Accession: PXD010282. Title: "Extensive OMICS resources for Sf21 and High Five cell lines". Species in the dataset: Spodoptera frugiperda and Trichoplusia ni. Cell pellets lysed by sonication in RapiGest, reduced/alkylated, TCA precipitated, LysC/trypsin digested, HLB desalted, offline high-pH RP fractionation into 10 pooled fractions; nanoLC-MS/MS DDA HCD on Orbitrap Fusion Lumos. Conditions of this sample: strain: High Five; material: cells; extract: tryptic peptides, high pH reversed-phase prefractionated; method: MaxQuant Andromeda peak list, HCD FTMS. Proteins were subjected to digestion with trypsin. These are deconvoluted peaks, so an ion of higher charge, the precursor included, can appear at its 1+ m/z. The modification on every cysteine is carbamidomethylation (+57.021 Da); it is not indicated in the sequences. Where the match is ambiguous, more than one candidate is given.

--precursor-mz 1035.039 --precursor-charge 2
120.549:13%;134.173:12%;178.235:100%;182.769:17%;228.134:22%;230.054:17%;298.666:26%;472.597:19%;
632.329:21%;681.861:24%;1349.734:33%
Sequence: NIFLVDFKEPYAETNLR
Confidence: 0.60
Peak labels: 632.329 is y5, 228.134 is b2 +NI